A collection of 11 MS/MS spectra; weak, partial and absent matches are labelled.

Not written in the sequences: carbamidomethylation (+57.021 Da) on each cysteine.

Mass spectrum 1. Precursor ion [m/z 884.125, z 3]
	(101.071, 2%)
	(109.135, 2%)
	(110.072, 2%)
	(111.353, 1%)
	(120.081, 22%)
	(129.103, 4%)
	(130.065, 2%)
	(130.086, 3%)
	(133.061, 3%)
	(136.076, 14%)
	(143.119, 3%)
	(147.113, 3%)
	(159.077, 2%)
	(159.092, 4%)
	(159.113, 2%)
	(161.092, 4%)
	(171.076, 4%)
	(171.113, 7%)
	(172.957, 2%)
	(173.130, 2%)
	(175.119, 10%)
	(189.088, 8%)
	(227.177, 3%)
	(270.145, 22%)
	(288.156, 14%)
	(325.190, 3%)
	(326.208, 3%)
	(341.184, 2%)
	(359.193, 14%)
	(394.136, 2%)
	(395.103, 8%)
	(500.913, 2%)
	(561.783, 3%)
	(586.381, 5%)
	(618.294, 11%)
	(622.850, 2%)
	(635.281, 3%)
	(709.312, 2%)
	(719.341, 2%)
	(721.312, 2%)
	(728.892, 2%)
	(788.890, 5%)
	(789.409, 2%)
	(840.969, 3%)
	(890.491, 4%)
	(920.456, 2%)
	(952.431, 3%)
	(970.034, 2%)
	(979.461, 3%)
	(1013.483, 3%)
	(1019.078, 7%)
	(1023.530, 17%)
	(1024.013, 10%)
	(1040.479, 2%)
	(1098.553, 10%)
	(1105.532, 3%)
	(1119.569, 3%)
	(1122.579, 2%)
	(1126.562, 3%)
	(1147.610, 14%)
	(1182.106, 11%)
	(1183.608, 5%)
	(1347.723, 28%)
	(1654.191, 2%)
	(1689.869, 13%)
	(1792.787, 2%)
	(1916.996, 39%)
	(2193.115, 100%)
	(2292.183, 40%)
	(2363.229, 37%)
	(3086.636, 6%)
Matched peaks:
m/z 2193.115: y18
m/z 2292.183: y19
m/z 1916.996: y16
m/z 2363.229: y20
m/z 1347.723: y11
m/z 120.081: F immonium
m/z 270.145: b3-H2O
m/z 1023.530: y17++
m/z 136.076: Y immonium
m/z 359.193: b4
m/z 288.156: b3
m/z 1689.869: y14
m/z 1182.106: y20++
m/z 175.119: y1
m/z 189.088: b2
m/z 171.113: VA internal
m/z 788.890: y13++
m/z 586.381: y5
m/z 171.076: b2-H2O
m/z 161.092: a2
m/z 143.119: VA-CO internal
m/z 227.177: IL internal
m/z 341.184: b4-H2O
Leading candidate: TSVAVFENILNDLIYPCDVVGRR
Confidence: 0.99
Alternatives: none
Backbone bonds with an ion: 11 of 22
Residues whose order the peaks leave open: T1-S2, N8-I9, N11-D12, L13-D18, V19-R22

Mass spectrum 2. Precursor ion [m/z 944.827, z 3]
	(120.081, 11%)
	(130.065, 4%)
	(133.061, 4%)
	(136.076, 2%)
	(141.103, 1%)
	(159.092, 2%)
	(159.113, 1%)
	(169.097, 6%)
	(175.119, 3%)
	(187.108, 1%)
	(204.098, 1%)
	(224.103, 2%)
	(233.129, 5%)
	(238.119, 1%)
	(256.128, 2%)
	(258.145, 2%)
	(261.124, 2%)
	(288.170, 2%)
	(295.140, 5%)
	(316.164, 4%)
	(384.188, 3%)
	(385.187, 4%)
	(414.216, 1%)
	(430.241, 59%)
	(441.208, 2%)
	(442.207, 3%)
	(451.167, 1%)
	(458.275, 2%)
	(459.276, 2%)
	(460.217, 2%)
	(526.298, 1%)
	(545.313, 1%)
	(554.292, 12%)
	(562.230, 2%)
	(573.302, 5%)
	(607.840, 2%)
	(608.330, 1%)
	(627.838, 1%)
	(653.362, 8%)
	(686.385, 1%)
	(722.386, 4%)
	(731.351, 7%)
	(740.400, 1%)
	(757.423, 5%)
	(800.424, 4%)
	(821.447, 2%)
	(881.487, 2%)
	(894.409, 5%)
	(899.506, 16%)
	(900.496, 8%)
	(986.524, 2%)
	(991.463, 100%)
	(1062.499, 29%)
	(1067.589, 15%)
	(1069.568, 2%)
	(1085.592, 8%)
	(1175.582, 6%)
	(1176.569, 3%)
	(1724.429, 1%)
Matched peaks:
m/z 991.463: y8
m/z 430.241: y4
m/z 1062.499: y9
m/z 1067.589: b11-H2O
m/z 554.292: PGTQGI internal
m/z 120.081: F immonium
m/z 1085.592: b11
m/z 731.351: y6
m/z 1175.582: y10
m/z 169.097: b2-H2O
m/z 573.302: PAFSGL internal
m/z 233.129: PY-CO internal
m/z 894.409: y7
m/z 316.164: y3-NH3
m/z 722.386: b8-H2O
m/z 384.188: PGTQ internal
m/z 175.119: y1
m/z 136.076: Y immonium
m/z 261.124: PY internal
m/z 258.145: SGL internal
m/z 159.092: W immonium
m/z 821.447: b9-H2O
m/z 256.128: PGT internal
m/z 562.230: PYWD internal
m/z 986.524: b10
m/z 460.217: PAFSG internal
m/z 441.208: PGTQG internal
m/z 187.108: b2
m/z 740.400: b8
m/z 159.113: a2
m/z 238.119: PGT-H2O internal
Leading candidate: SVPGTQGIVFVPAFSGLLAPYWDPSAR
Confidence: 0.90
Alternatives: none
Backbone bonds with an ion: 11 of 26
Residues whose order the peaks leave open: S1-V2, P3-I8, V9-F10, P12-L17, W22-D23, P24-A26

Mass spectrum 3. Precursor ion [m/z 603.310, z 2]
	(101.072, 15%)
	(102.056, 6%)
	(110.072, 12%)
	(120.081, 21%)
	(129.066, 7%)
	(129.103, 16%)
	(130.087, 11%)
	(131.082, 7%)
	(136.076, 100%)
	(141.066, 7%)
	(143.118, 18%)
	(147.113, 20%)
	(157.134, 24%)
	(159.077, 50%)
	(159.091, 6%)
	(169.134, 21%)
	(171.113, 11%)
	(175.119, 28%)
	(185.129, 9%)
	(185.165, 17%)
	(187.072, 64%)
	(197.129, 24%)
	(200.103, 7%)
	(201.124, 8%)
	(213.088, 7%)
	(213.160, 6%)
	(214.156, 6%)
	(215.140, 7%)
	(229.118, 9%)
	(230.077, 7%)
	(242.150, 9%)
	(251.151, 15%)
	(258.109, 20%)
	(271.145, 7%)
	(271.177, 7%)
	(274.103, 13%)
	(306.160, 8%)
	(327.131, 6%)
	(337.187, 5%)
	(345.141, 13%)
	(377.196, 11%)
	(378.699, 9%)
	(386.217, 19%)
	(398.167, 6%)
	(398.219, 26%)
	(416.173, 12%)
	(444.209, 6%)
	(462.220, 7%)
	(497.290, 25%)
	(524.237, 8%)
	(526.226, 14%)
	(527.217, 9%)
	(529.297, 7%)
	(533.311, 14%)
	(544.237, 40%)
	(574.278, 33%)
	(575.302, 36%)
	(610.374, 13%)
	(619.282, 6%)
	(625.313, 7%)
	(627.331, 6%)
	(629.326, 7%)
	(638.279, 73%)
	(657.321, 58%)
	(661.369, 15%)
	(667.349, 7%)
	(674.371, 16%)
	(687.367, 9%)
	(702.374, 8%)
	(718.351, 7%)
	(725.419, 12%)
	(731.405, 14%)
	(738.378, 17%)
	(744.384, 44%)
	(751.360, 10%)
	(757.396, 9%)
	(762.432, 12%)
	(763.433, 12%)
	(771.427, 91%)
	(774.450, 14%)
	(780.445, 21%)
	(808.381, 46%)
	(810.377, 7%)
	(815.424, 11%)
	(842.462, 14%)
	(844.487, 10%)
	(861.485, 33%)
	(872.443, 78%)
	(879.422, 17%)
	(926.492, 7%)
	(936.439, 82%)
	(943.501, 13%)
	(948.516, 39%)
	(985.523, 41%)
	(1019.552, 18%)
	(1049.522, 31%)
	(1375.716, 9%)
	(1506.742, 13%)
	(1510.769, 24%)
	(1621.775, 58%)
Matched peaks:
m/z 187.072: b2
m/z 159.077: a2
m/z 948.516: y8
m/z 861.485: y7
m/z 147.113: y1
m/z 258.109: b3
m/z 1019.552: y9
m/z 129.103: y1-H2O
m/z 661.369: y5
m/z 101.072: Q immonium
m/z 774.450: y6
m/z 533.311: y4
m/z 345.141: b4
m/z 130.087: y1-NH3
m/z 159.091: W immonium
m/z 327.131: b4-H2O
Leading candidate: DAASSIQSWLK
Confidence: 0.99
Alternatives: none
Backbone bonds with an ion: 7 of 10
Residues whose order the peaks leave open: D1-A2, S8-L10

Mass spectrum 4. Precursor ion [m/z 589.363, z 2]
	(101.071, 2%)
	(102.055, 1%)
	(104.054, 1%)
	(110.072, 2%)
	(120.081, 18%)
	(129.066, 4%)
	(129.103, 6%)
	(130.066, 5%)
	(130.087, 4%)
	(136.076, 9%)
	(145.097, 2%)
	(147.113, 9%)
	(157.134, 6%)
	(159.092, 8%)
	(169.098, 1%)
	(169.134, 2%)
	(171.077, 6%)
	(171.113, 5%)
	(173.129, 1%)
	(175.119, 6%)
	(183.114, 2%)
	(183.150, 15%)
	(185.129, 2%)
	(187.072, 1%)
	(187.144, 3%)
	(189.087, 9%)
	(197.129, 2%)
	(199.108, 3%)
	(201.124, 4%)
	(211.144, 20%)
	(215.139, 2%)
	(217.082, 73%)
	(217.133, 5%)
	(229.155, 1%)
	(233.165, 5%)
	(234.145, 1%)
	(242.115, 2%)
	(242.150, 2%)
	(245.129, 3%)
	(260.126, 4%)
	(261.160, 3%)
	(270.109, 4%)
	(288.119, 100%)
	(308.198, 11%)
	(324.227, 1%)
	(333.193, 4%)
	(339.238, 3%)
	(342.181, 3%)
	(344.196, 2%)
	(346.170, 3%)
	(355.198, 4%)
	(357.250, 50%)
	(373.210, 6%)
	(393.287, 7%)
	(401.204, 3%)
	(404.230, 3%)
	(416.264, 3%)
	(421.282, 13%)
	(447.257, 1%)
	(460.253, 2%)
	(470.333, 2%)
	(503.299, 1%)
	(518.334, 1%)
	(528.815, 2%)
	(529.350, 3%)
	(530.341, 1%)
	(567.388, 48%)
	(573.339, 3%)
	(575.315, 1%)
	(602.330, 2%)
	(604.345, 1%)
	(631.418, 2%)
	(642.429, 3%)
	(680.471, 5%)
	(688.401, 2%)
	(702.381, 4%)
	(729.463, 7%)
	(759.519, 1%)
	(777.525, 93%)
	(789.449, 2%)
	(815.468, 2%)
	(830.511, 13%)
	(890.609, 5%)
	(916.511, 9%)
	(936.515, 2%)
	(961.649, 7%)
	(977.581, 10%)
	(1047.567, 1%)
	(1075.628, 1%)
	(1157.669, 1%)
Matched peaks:
m/z 288.119: b3
m/z 777.525: y7
m/z 217.082: b2
m/z 357.250: y3
m/z 567.388: y5
m/z 211.144: LP internal
m/z 183.150: LP-CO internal
m/z 421.282: LPLP internal
m/z 308.198: PLP internal
m/z 147.113: y1
m/z 189.087: a2
m/z 961.649: y9
m/z 373.210: a4
m/z 129.103: y1-H2O
m/z 157.134: AL-CO internal
m/z 680.471: y6
m/z 890.609: y8
m/z 260.126: a3
m/z 270.109: b3-H2O
m/z 130.087: y1-NH3
m/z 401.204: b4
m/z 339.238: y3-H2O
m/z 185.129: AL internal
m/z 470.333: y4
m/z 631.418: PLPLPL internal
m/z 518.334: PLPLP internal
m/z 187.072: DA internal
m/z 324.227: LPL internal
Leading candidate: TDALPLPLPLK
Confidence: 0.99
Alternatives: none
Backbone bonds with an ion: 8 of 10
Residues whose order the peaks leave open: T1-D2, P9-L10

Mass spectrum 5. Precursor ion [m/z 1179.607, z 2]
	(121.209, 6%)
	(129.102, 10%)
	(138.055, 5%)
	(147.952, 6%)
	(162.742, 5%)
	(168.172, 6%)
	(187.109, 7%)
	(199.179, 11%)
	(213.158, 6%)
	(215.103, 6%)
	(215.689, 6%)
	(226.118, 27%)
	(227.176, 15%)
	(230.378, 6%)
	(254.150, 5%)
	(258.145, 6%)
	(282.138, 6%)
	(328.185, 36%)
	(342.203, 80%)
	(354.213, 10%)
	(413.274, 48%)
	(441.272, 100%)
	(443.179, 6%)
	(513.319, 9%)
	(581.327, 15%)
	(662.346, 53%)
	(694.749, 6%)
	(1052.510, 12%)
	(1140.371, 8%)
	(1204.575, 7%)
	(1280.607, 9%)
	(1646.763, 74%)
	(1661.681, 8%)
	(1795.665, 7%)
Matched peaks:
m/z 441.272: b4
m/z 342.203: b3
m/z 662.346: y7
m/z 413.274: a4
m/z 328.185: IDV internal
m/z 227.176: b2
m/z 199.179: a2
m/z 129.102: y1-H2O
m/z 187.109: DV-CO internal
m/z 443.179: PSEE internal
m/z 258.145: y2-NH3
m/z 215.103: DV internal
m/z 213.158: VI internal
Leading candidate: IIDVIGTPSEEDINSIGSTAAQK
Confidence: 0.60
Alternatives: none

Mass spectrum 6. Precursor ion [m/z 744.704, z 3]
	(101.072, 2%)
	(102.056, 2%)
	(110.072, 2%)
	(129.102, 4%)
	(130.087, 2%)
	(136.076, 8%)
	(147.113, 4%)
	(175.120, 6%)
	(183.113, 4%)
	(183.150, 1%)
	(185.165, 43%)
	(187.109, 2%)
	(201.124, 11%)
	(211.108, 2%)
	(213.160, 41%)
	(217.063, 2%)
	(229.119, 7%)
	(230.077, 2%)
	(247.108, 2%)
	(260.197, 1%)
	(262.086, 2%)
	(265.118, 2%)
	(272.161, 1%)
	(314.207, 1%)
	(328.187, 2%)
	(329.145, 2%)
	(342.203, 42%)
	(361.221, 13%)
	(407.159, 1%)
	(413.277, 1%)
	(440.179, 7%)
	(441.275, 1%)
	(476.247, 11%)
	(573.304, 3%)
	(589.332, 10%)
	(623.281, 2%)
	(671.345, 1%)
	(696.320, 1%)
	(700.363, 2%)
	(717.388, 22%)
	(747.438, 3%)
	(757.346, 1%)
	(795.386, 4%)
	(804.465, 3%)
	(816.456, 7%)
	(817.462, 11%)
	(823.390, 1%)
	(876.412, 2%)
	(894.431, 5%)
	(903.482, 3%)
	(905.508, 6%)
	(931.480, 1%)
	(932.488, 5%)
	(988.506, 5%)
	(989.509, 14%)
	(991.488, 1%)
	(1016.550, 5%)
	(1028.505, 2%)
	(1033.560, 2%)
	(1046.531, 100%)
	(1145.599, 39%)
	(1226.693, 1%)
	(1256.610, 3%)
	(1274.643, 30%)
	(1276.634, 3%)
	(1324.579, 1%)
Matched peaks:
m/z 136.076: Y immonium
m/z 905.508: y8
m/z 894.431: b8
m/z 1016.550: y9-NH3
m/z 147.113: y1
m/z 129.102: y1-H2O
m/z 804.465: y7
m/z 747.438: y6
m/z 130.087: y1-NH3
m/z 876.412: b8-H2O
m/z 110.072: H immonium
m/z 1033.560: y9
m/z 623.281: b5
m/z 102.056: a1
m/z 101.072: Q immonium
m/z 260.197: y2
m/z 823.390: b7
Leading candidate: EQHVESLAM(+15.99)SAQTGPINYIK
Confidence: 0.90
Alternatives: none
Backbone bonds with an ion: 9 of 19
Residues whose order the peaks leave open: E1-E5, S6-L7, M9-A11, P15-Y18

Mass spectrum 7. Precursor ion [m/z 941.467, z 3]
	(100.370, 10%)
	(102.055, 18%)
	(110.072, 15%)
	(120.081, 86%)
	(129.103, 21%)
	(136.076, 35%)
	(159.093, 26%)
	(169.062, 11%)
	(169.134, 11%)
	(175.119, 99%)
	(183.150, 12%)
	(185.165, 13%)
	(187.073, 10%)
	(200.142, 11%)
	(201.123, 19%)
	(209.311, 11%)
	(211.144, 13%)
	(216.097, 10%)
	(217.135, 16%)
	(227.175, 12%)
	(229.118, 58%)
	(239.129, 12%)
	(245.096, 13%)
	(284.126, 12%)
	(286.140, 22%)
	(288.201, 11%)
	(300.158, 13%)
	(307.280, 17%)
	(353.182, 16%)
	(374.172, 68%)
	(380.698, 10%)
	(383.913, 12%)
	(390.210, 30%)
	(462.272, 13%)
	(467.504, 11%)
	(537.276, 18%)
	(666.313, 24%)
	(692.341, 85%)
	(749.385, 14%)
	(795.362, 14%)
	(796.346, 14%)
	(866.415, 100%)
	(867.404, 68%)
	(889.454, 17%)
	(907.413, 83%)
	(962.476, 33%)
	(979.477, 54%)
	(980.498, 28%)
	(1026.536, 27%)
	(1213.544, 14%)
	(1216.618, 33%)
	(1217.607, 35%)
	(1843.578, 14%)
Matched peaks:
m/z 866.415: y7
m/z 175.119: y1
m/z 120.081: F immonium
m/z 692.341: b13++
m/z 229.118: b2
m/z 979.477: y8
m/z 390.210: y3
m/z 980.498: b9-H2O
m/z 666.313: y5
m/z 201.123: a2
m/z 537.276: y4
m/z 102.055: E immonium
m/z 1213.544: y10
m/z 795.362: y6
m/z 300.158: b3
m/z 227.175: IL internal
m/z 216.097: SQ internal
m/z 187.073: DA internal
Leading candidate: VEALDNKLDAANEILSM(+15.99)IAEEFSQR
Confidence: 0.90
Alternatives: none
Backbone bonds with an ion: 11 of 24
Residues whose order the peaks leave open: V1-E2, L4-E13, S16-M17, S23-Q24

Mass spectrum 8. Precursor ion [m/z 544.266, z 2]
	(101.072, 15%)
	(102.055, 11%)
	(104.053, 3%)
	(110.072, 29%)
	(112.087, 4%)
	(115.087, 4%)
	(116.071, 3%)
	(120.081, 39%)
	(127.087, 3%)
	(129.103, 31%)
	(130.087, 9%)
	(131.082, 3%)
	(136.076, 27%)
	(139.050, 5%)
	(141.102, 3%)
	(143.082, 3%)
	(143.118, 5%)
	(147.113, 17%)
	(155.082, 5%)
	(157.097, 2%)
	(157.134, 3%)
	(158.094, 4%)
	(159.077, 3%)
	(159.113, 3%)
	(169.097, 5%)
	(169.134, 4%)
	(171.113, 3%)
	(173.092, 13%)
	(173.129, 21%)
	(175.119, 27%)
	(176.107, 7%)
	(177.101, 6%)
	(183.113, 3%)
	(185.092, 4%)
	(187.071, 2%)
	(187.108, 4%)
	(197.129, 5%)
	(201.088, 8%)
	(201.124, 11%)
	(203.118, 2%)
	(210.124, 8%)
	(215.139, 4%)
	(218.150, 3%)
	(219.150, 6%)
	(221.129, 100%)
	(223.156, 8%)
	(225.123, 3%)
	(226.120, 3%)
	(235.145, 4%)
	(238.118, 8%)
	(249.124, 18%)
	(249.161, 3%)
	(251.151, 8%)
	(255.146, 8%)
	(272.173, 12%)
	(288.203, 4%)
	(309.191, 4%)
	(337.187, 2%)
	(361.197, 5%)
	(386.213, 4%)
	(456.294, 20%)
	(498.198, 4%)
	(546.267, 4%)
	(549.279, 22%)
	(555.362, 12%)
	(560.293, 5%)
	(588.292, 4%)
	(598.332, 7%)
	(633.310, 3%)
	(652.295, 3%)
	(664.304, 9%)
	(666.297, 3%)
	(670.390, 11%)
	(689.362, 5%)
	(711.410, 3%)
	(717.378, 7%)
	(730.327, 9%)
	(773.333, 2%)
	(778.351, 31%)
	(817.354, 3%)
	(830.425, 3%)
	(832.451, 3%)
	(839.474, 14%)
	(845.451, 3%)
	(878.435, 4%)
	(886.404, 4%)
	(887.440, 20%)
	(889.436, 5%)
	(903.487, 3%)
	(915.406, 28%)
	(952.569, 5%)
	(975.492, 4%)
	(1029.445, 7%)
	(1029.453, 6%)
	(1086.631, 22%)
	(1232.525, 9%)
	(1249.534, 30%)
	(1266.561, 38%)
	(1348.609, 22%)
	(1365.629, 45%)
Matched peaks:
m/z 175.119: y1
m/z 456.294: y4
m/z 887.440: y8
m/z 173.092: a2
m/z 555.362: y5
m/z 670.390: y6
m/z 102.055: E immonium
m/z 201.088: b2
m/z 158.094: y1-NH3
m/z 112.087: R-NH3 immonium
m/z 288.203: y2
m/z 830.425: y7
Leading candidate: AEGCDVPAIR
Confidence: 0.90
Alternatives: none
Backbone bonds with an ion: 7 of 9
Residues whose order the peaks leave open: A1-E2, P7-A8

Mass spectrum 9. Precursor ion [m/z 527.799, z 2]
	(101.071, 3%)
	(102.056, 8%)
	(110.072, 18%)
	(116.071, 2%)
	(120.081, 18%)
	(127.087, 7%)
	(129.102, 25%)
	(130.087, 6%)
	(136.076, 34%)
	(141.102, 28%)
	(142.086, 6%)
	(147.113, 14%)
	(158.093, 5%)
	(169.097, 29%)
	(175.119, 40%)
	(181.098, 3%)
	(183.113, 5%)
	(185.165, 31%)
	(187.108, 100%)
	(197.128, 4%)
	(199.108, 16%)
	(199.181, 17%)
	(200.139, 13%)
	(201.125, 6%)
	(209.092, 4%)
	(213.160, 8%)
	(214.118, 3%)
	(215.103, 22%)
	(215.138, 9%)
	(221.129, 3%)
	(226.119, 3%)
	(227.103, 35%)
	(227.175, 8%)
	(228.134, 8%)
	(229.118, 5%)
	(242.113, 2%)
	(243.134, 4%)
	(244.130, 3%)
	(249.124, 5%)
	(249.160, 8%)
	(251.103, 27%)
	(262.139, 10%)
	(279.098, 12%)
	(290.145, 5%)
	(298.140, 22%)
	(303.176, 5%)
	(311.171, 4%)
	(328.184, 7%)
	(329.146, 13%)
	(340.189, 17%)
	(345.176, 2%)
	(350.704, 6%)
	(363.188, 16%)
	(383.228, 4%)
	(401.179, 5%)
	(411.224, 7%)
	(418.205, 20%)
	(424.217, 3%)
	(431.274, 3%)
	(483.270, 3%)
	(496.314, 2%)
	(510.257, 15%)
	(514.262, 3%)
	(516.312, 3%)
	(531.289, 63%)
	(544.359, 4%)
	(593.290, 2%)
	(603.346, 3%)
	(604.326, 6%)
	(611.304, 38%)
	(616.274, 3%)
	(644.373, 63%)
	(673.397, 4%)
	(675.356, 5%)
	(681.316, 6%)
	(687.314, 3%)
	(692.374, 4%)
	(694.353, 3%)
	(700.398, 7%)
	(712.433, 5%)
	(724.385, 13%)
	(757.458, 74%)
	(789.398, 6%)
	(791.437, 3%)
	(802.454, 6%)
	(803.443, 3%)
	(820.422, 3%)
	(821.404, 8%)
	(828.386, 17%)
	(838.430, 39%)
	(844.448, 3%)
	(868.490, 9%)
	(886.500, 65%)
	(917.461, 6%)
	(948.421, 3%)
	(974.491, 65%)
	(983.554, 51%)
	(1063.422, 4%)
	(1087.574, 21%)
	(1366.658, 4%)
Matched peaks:
m/z 757.458: y6
m/z 886.500: y7
m/z 644.373: y5
m/z 531.289: y4
m/z 983.554: y8
m/z 175.119: y1
m/z 169.097: b2
m/z 141.102: a2
m/z 298.140: b3
m/z 418.205: y3
m/z 340.189: PEL internal
m/z 868.490: y7-H2O
m/z 102.056: E immonium
m/z 411.224: b4
m/z 290.145: y2
m/z 401.179: y3-NH3
m/z 158.093: y1-NH3
m/z 383.228: a4
m/z 101.071: Q immonium
m/z 483.270: y8-H2O++
m/z 514.262: y4-NH3
Leading candidate: APELLLQDR
Confidence: 0.99
Alternatives: none
Backbone bonds with an ion: 8 of 8
Residues whose order the peaks leave open: none

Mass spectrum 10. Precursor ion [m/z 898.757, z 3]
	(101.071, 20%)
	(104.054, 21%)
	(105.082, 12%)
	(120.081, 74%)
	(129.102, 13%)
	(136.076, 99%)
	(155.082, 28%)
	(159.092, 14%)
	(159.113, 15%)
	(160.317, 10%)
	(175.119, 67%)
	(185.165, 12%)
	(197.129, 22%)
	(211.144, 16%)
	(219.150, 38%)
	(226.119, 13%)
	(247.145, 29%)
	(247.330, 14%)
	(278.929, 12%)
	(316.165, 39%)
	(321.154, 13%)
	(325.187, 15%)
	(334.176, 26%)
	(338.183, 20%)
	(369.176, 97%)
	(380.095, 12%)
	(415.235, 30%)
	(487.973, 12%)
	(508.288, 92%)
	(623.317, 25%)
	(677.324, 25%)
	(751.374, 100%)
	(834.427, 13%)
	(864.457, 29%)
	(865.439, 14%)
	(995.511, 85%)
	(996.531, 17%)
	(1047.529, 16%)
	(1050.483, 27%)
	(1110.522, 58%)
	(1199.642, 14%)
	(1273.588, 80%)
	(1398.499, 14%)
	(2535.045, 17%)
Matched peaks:
m/z 751.374: y6
m/z 136.076: Y immonium
m/z 369.176: PGVD internal
m/z 508.288: y4
m/z 1273.588: y10
m/z 120.081: F immonium
m/z 175.119: y1
m/z 1110.522: y9
m/z 316.165: b3-H2O
m/z 219.150: a2
m/z 415.235: b4-H2O
m/z 864.457: y7
m/z 247.145: b2
m/z 155.082: PG internal
m/z 334.176: b3
m/z 623.317: y5
m/z 104.054: M immonium
m/z 101.071: Q immonium
m/z 338.183: y2
m/z 321.154: y2-NH3
m/z 226.119: PQ internal
Leading candidate: VFSVYPGVDPQTMYDMLQDGLYR
Confidence: 0.99
Alternatives: none
Backbone bonds with an ion: 10 of 22
Residues whose order the peaks leave open: V1-F2, V4-M13, D15-M16, G20-L21

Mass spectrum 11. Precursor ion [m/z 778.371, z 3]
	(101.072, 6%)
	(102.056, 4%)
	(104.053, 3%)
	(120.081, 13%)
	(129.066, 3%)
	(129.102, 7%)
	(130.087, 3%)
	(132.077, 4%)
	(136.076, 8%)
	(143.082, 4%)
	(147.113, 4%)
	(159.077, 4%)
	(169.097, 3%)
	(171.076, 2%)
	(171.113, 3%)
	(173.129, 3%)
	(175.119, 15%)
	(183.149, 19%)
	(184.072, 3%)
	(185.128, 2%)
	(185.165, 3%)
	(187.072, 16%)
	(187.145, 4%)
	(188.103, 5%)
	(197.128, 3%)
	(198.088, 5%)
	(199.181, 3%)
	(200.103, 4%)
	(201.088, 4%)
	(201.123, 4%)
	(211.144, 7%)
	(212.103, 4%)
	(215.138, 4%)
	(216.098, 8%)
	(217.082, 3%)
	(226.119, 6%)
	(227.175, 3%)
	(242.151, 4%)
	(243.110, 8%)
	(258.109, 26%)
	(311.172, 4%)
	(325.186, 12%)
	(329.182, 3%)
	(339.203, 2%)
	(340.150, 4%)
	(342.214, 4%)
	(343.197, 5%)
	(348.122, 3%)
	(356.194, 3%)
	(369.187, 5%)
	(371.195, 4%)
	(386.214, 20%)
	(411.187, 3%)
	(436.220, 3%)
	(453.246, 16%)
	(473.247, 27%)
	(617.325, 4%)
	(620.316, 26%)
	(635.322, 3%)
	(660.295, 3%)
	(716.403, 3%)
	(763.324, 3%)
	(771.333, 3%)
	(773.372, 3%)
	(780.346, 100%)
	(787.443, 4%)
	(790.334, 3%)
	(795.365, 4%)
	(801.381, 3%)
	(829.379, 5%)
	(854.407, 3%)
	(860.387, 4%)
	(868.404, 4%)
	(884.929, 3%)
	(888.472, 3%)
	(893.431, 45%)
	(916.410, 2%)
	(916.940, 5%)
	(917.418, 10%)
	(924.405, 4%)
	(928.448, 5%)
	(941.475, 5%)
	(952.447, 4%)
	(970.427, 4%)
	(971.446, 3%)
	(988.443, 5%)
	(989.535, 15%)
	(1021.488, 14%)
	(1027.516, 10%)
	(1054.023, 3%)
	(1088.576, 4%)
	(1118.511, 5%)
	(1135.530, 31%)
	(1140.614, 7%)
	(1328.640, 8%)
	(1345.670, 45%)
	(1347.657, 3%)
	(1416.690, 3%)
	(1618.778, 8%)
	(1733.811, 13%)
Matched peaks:
m/z 780.346: y6
m/z 1345.670: y11
m/z 893.431: y7
m/z 1135.530: y9
m/z 473.247: y4
m/z 620.316: y5
m/z 258.109: b3
m/z 386.214: y3
m/z 183.149: PI-CO internal
m/z 187.072: b2
m/z 453.246: PINQ internal
m/z 175.119: y1
m/z 1021.488: y8
m/z 120.081: F immonium
m/z 325.186: PIN internal
m/z 243.110: NQ internal
m/z 1328.640: y11-NH3
m/z 211.144: PI internal
m/z 226.119: GAP internal
m/z 101.072: Q immonium
m/z 988.443: b11
m/z 369.187: y3-NH3
m/z 1118.511: y9-NH3
m/z 343.197: a4
m/z 970.427: b11-H2O
m/z 102.056: E immonium
m/z 201.088: EA internal
m/z 242.151: QI internal
m/z 860.387: b9
m/z 201.123: LS internal
m/z 212.103: PN internal
m/z 200.103: AAG internal
m/z 143.082: AA internal
m/z 371.195: b4
m/z 159.077: a2
m/z 771.333: b8-H2O
m/z 169.097: AP internal
m/z 173.129: LS-CO internal
m/z 217.082: SE internal
m/z 356.194: INQ internal
m/z 104.053: M immonium
m/z 129.066: AG internal
m/z 348.122: SEM internal
m/z 763.324: y6-NH3
m/z 339.203: GAPI internal
m/z 185.128: AL internal
Leading candidate: GEALSEMAAGAPINQICFSPNR
Confidence: 0.99
Alternatives: none
Backbone bonds with an ion: 13 of 21
Residues whose order the peaks leave open: G1-E2, S5-A9, G10-A11, P12-I13, P20-N21

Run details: Species: Trypanosoma brucei. Proteolytic enzyme: trypsin. The mass spectrometer was Q Exactive. Note that fragments of known charge are reported as if singly charged.